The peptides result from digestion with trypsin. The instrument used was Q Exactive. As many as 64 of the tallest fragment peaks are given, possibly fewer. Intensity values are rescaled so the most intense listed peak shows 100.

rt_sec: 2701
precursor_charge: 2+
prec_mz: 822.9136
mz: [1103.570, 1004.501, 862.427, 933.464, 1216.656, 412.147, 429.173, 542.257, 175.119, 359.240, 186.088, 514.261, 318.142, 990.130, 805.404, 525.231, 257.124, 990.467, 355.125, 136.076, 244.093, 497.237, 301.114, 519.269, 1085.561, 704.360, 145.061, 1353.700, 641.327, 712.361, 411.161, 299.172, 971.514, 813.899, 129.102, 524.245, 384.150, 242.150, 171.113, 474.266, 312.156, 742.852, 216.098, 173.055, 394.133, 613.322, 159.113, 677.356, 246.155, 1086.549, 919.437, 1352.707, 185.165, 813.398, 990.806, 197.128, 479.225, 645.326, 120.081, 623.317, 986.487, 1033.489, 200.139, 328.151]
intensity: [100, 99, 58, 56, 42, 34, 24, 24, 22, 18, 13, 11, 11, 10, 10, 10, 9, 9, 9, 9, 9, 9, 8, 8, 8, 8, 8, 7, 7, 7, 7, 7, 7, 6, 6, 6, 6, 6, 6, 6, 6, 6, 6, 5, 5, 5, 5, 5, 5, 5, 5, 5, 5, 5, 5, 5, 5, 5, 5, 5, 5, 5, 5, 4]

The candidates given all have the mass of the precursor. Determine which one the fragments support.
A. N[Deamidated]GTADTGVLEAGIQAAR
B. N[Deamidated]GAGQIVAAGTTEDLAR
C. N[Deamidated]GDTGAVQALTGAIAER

The answer is N[Deamidated]GAGQIVAAGTTEDLAR, option B.

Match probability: 98%
Fragment assignments: {"a_2": 145.061, "int(VA)": 171.113, "b_2": 173.055, "y_1": 175.119, "int(GQ)": 186.088, "a_3": 216.098, "int(QI)": 242.150, "b_3": 244.093, "y_2": 246.155, "int(AGQ)": 257.124, "int(GQI)": 299.172, "b_4": 301.114, "y_3": 359.240, "b_5-18": 411.161, "b_5-17": 412.147, "b_5": 429.173, "y_4": 474.266, "a_6": 514.261, "b_6-18": 524.245, "b_6-17": 525.231, "b_6": 542.257, "b_7-18": 623.317, "b_7": 641.327, "y_6": 704.360, "b_8": 712.361, "y_7": 805.404, "y_8": 862.427, "y_9": 933.464, "y_10-18": 986.487, "y_10": 1004.501, "y_11-18": 1085.561, "y_11-17": 1086.549, "y_11": 1103.570, "y_12": 1216.656}